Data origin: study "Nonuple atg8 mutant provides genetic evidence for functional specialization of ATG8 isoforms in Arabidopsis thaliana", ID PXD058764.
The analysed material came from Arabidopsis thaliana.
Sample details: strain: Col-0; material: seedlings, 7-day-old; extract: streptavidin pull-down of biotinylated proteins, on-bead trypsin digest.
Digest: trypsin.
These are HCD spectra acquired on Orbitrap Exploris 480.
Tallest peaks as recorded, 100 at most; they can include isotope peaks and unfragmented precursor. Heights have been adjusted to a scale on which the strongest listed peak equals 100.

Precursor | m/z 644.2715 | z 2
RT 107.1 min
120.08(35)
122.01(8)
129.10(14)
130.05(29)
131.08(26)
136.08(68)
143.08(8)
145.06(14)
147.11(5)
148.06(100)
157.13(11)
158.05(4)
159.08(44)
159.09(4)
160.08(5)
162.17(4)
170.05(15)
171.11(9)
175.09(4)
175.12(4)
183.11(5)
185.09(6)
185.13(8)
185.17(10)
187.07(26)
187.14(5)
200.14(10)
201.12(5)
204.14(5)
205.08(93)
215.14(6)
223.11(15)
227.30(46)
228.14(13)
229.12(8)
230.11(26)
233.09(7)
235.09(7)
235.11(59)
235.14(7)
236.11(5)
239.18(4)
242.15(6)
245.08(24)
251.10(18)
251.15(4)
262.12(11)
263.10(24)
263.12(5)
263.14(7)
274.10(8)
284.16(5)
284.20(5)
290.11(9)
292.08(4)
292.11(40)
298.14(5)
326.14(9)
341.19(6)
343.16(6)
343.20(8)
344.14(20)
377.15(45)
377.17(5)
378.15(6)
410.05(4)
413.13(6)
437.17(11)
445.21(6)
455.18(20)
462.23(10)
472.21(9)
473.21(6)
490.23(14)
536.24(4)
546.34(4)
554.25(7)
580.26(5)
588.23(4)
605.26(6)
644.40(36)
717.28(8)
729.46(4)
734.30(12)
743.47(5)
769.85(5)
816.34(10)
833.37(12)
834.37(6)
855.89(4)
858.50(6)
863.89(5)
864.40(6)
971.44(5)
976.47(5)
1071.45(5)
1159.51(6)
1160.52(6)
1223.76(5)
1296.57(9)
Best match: DFNIDEVYSGE
Assignment confidence: near certain
Theoretical neutral mass: 1286.5303 Da | Mass error: -1.4 ppm | Explained intensity: 63% | Bond coverage: 9 of 10 | Measured neutral mass: 1286.528 Da | Peptide ends: one end was not made by the enzyme
Ion assignments:
mz,ion
148.06,y1+
205.08,y2+
292.11,y3+
455.18,y4+
554.25,y5+
263.10,b2+
377.15,b3+
490.23,b4+
605.26,b5+
734.30,b6+
833.37,b7+
130.05,y1-H2O+
187.07,y2-H2O+
274.10,y3-H2O+
437.17,y4-H2O+
536.24,y5-H2O+
588.23,b5-NH3+
717.28,b6-NH3+
816.34,b7-NH3+
235.11,a2+
462.23,a4+
145.06,SG internal
200.14,NI-CO internal
201.12,ID-CO internal
223.11,YS-CO internal
228.14,NI internal
229.12,ID internal
233.09,YS-H2O internal
235.14,VY-CO internal
245.08,DE internal
251.10,YS internal
262.12,FN internal
263.14,VY internal
326.14,DEV-H2O internal
343.16,NID internal
344.14,DEV internal
472.21,NIDE internal
120.08,imm(F)
136.08,imm(Y)
236.11,a2+ 13C
378.15,b3+ 13C
473.21,NIDE internal 13C
834.37,b7+ 13C